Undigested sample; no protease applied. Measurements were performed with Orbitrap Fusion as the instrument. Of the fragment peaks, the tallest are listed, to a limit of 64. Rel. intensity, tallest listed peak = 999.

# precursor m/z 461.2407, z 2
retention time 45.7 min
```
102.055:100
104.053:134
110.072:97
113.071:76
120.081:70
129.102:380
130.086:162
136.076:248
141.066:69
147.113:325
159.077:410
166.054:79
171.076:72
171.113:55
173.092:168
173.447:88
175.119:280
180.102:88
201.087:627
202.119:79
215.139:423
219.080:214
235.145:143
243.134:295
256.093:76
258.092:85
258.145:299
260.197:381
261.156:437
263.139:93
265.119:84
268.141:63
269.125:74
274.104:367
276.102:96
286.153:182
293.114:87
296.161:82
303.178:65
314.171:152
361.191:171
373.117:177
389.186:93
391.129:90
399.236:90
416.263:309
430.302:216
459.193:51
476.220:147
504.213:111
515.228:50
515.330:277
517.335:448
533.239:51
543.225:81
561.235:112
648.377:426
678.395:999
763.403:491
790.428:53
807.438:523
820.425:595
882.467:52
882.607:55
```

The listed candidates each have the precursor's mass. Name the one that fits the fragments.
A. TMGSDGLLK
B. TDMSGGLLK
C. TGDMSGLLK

C, that is, TGDMSGLLK.

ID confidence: 99%
Peak identities:
y(1)+: 147.113
y(2)+: 260.197
y(4)+: 430.302
y(5)+: 517.335
y(6)+: 648.377
y(7)+: 763.403
y(8)+: 820.425
b(2)+: 159.077
b(3)+: 274.104
y(1)-H2O+: 129.102
y(1)-NH3+: 130.086
b(2)-H2O+: 141.066
b(3)-H2O+: 256.093
int(MSG-H2O): 258.092
int(SGL): 258.145
int(MSG): 276.102
int(MSGL): 389.186
int(GDMS): 391.129
Imm-M: 104.053